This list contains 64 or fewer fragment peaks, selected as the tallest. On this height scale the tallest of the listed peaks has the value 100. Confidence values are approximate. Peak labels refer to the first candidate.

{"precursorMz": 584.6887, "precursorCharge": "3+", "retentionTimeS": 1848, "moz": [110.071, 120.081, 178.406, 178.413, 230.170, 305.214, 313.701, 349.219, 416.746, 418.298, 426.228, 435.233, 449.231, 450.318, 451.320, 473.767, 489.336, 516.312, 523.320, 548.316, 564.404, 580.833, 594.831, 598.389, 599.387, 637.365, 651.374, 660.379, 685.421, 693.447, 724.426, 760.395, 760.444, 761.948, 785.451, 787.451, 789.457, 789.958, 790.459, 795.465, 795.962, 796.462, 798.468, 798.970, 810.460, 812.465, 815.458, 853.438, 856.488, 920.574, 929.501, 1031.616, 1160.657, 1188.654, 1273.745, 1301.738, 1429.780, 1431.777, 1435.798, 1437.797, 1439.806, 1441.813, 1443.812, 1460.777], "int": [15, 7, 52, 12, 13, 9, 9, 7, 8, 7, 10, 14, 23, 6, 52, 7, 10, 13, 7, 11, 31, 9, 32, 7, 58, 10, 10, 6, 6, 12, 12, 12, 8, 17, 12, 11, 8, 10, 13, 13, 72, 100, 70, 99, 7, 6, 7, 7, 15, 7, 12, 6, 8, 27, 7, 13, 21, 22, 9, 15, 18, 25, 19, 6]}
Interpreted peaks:
| m/z | ion |
|---|---|
| 451.320 | y1 |
| 564.404 | y2 |
| 693.447 | y3 |
| 920.574 | y5 |
| 418.298 | b1 |
| 416.746 | b4++ |
| 473.767 | b5++ |
| 1188.654 | b7 |
| 594.831 | b7++ |
| 1301.738 | b8 |
| 651.374 | b8++ |
| 516.312 | y6-H2O++ |
| 1160.657 | y7-H2O |
| 580.833 | y7-H2O++ |
| 815.458 | b4-NH3 |
| 929.501 | b5-NH3 |
| 1273.745 | a8 |
| 305.214 | cleaved tag |
Assignment: (tmtpro)-LREENLELK(tmtpro) (prob. 99%)
Mods: a TMTpro tag on the N-terminus and a TMTpro tag on K9
Formula: C65[13C]14H136N16[15N]4O23
Calculated mass: 1751.0438 Da
Share of listed intensity explained: 23%
Protein: TNFAIP3-interacting protein 1 (TNIP1, Q15025)
Species: Homo sapiens

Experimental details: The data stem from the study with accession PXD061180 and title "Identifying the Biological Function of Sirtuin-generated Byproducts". Sample: Homo sapiens. The study asks whether O-acetyl-ADP-ribose, a byproduct of sirtuin deacetylation, and related metabolites bind proteins. HCT116 cell lysates were treated with water or each metabolite, heated over a temperature gradient, and the soluble proteome was quantified in one TMTpro multiplex using a proteome integral solubility (PISA) assay. The runs are basic reversed-phase fractions of that single multiplex. The sample: strain: HCT116; material: cell lysate; extract: soluble fraction after 48-58 °C heat gradient; multiplexed treatments: water control, O-acetyl-ADP-ribose, ADP-ribose, nicotinamide, NAD, AMP (1 mM each). The protease here was trypsin. Spectra were acquired by HCD fragmentation; the instrument was Orbitrap Fusion Lumos.